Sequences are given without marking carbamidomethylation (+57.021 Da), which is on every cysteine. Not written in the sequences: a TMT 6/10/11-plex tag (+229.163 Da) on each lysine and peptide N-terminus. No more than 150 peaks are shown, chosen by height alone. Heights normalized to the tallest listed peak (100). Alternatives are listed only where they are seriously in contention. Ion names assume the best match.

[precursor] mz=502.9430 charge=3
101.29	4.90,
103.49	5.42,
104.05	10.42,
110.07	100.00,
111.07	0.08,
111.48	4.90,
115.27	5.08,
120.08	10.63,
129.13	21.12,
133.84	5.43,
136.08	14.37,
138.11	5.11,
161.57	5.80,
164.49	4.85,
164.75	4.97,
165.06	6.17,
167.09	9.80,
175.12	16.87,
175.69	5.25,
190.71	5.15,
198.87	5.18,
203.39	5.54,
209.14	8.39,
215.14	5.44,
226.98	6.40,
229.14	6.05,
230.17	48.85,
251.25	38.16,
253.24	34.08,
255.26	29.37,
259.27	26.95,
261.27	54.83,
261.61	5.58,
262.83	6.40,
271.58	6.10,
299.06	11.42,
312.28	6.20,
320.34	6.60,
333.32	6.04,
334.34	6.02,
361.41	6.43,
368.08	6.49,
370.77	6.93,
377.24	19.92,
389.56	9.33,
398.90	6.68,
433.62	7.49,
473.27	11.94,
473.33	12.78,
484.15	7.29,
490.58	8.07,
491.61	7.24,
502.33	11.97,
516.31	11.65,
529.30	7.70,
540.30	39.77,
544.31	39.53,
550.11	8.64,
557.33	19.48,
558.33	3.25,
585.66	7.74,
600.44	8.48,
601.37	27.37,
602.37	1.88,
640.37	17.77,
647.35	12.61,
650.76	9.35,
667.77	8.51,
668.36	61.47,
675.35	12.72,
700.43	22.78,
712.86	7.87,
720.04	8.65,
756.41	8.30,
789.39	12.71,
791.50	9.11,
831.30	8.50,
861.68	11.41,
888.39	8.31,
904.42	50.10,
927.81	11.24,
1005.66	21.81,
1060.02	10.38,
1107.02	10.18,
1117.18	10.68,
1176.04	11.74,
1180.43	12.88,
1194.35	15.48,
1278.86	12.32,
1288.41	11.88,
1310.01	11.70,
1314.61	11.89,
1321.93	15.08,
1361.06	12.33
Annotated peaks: b2 473.27, b3 544.31, b4 675.35, b5 789.39, b6 904.42, a3 516.31, a4 647.35, immonium M 104.05, tag ion 230.17, reporter ion 129.13
Proposed peptides: {"WGAMNDVQK": "90%"}
PTMs: only the fixed ones
Monoisotopic mass: 1505.8066 Da
Mass error: +0.4 ppm
Bond coverage: 5 of 8
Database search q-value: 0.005
Protein match: High mobility group protein B1 (MGAL_10B052836, A0A8B6BX65)
Protein positions: 55-63
Neutral mass: 1505.807 Da
Order taken from the database: W1-G2, V7-K9

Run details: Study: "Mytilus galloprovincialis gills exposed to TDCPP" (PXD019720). The material is from Mytilus galloprovincialis. The protease here was trypsin. MS used: LTQ Orbitrap Elite.